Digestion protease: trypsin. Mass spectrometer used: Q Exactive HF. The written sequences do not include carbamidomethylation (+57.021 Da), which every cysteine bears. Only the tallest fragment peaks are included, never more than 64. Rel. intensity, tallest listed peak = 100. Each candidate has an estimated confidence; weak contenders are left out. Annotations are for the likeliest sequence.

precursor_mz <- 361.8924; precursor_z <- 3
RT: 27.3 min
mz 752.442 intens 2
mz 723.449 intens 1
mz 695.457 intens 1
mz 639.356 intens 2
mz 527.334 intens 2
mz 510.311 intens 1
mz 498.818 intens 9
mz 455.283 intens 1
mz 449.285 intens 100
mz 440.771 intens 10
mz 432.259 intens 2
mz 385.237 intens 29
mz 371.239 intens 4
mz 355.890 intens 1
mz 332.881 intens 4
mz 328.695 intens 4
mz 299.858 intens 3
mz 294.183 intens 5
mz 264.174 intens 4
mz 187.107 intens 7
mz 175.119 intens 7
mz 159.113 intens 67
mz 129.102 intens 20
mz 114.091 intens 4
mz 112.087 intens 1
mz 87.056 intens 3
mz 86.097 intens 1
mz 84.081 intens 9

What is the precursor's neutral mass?
Computed: 1082.655 Da. Method: (m/z − 1.00728) × 3.

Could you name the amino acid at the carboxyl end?
Arginine (R).

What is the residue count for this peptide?
The peptide is 9 residues long.

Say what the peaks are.
  84.081 immonium K-NH3
  86.097 immonium L/I
  112.087 immonium R-NH3
  159.113 a2
  175.119 y1
  187.107 b2
  264.174 y4 2+
  299.858 y7 3+
  328.695 y5 2+
  332.881 y8 3+
  355.890 prec-H2O 3+
  371.239 y3
  385.237 y6 2+
  440.771 y7-NH3 2+
  449.285 y7 2+
  455.283 b8 2+
  498.818 y8 2+
  510.311 y4-NH3
  639.356 y5-NH3
  752.442 y6-NH3

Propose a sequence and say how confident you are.
1. SVKLERPVR [0.99]